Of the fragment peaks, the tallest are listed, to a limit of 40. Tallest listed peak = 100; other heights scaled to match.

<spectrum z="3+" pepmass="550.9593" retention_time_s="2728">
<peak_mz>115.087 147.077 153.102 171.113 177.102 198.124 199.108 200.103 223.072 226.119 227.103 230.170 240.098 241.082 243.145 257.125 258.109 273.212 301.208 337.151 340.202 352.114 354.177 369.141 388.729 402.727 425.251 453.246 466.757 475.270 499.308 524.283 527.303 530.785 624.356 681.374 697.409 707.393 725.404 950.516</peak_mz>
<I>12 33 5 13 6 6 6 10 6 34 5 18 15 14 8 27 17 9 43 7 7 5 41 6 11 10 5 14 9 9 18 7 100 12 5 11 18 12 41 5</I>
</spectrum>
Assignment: [+229.1629]-APEPTPQQVAQQQ
Est. probability: 99%
Elemental formula: C68[13C]4H116N19[15N]O24
Calculated monoisotopic mass: 1649.8576 Da
Intensity explained: 75%
Protein: Chromodomain-helicase-DNA-binding protein 4 (CHD4, Q14839)
Residues: 1900-1912
Species: Homo sapiens
Peak identities: {"147.077": "y1", "301.208": "b1", "527.303": "b3", "624.356": "b4", "725.404": "b5", "950.516": "b7", "257.125": "y2-H2O", "258.109": "y2-NH3", "707.393": "b5-H2O", "273.212": "a1", "499.308": "a3", "697.409": "a5", "171.113": "int. VA", "198.124": "int. PQ-CO", "199.108": "int. PT", "200.103": "int. AQ", "226.119": "int. PQ", "227.103": "int. PE", "354.177": "int. PQQ", "453.246": "int. PQQV", "524.283": "int. PQQVA", "230.170": "tag ion"}

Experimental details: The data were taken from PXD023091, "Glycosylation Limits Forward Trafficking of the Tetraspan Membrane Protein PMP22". Organism(s): Homo sapiens. The study asks how N-glycosylation and ER quality control factors limit plasma membrane trafficking of PMP22 and its Charcot-Marie-Tooth disease variants. Myc-tagged wild type, glycosylation-deficient N41Q and unstable L16P PMP22 were expressed in HEK293 cells and co-immunoprecipitated with anti-myc beads; interacting proteins were quantified by TMT 6-plex against mock (untagged) controls. Experimental condition: strain: HEK293; material: cell lysate; treatment: anti-myc co-immunoprecipitation (PMP22 bait); extract: anti-myc immunoprecipitate; method: TMT 6-plex, MudPIT LC-MS/MS. Digestion was done with trypsin. Fragmentation used: HCD.